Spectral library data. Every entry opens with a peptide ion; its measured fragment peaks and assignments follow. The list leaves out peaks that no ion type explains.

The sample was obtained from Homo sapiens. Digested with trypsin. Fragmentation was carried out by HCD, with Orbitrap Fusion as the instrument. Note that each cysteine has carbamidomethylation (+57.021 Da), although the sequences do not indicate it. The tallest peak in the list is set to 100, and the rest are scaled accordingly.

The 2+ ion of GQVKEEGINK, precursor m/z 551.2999
129.102	92	y1-H2O+
130.085	12	y1-NH3+
147.111	33	y1+
169.060	30	b2-NH3+
186.087	100	b2+
228.169	17	int(VK)
244.128	25	y2-NH3+
261.153	40	y2+
431.256	23	y4+
542.285	46	b5+
560.301	22	y5+
671.330	24	b6+
689.346	72	y6+
728.356	29	b7+
817.445	74	y7+
841.422	18	b8+
916.499	52	y8+
Posterior probability: 99%